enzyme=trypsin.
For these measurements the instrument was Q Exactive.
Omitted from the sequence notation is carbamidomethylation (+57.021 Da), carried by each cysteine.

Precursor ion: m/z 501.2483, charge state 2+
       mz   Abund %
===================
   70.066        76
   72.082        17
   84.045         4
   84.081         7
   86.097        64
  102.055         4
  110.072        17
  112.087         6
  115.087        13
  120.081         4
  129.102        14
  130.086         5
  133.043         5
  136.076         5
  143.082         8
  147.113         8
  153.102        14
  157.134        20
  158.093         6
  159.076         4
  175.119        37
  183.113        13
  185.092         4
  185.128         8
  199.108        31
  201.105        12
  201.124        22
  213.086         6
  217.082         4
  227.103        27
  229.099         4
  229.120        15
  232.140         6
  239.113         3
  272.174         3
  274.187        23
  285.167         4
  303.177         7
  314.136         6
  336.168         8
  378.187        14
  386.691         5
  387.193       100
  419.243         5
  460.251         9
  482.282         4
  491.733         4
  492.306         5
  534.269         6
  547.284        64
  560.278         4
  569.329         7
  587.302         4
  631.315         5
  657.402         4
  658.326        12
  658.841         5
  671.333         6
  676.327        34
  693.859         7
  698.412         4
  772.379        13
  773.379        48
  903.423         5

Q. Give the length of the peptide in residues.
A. It contains 9 residues.

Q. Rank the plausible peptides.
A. IDPESGEVR
Confidence: 99%

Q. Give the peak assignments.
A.
70.066 → P immonium
72.082 → V immonium
84.045 → E-18 immonium
86.097 → L/I immonium
102.055 → E immonium
112.087 → R-17 immonium
158.093 → y1-17
175.119 → y1
185.092 → int(DP-28)
199.108 → int(PE-28)
201.124 → a2
213.086 → int(DP)
217.082 → int(ES)
227.103 → int(PE)
229.120 → b2
274.187 → y2
314.136 → int(PES)
378.187 → y7-18^2+
387.193 → y7^2+
460.251 → y4
547.284 → y5
676.327 → y6
773.379 → y7

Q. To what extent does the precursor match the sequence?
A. The m/z should be 501.2485 in theory, so the error is -0.5 ppm.

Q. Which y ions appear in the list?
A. y1, y2, y4, y5, y6 and y7.

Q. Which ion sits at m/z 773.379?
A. What appears at m/z 773.379 is y7, namely the last 7 residues (PESGEVR), charge 1+.